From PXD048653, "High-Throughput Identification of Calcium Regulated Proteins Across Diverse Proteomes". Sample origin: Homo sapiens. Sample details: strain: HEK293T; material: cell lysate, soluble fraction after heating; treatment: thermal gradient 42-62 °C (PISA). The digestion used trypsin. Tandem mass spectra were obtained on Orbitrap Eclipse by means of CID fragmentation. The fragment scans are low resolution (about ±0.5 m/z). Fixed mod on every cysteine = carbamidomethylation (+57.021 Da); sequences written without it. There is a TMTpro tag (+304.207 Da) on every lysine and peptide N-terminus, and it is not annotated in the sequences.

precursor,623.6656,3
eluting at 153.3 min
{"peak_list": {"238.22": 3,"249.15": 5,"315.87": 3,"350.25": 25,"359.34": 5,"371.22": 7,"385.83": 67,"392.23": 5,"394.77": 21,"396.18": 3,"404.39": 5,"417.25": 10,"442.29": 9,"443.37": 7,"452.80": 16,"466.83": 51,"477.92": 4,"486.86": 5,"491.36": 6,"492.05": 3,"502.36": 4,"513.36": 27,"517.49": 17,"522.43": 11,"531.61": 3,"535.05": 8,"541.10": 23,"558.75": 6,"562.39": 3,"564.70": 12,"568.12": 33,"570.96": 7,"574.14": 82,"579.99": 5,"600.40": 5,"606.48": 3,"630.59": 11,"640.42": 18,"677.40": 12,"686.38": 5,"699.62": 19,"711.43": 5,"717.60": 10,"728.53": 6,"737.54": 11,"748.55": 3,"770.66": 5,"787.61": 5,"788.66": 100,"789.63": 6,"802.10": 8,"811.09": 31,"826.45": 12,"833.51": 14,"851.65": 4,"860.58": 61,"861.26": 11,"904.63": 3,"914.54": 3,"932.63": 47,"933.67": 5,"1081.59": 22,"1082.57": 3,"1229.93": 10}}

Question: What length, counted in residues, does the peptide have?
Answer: Residues: 15.

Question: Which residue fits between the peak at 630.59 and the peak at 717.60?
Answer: Difference 87.01, in line with serine (S) (residue mass 87.03).

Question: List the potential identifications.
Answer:
* VIISAPSADAPM(ox)FVM	0.99

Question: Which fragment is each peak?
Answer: 249.15 y2 | 396.18 y3 | 404.39 b1 | 477.92 b7-H2O++ | 486.86 b7++ | 513.36 b8-H2O++ | 517.49 b2 | 522.43 b8++ | 570.96 b9-H2O++ | 579.99 b9++ | 606.48 b10-H2O++ | 630.59 b3 | 640.42 y5 | 699.62 b4-H2O | 711.43 y6 | 717.60 b4 | 728.53 b12-H2O++ | 737.54 b12++ | 770.66 b5-H2O | 788.66 b5 | 789.63 b5 isotope | 802.10 b13-H2O++ | 811.09 b13++ | 826.45 y7 | 851.65 b14-H2O++ | 860.58 b14++ | 1081.59 y10 | 1082.57 y10 isotope | 1229.93 b10

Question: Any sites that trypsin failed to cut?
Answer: No missed cleavages.

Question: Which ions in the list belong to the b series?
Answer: b1, b2, b3, b4, b5, b7, b8, b9, b10, b12, b13 and b14.

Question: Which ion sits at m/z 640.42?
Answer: It is y5 at m/z 640.42: the last 5 residues (PMFVM), charge 1+.

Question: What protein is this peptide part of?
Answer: Glyceraldehyde-3-phosphate dehydrogenase (GAPDH, P04406), residues 119 to 133.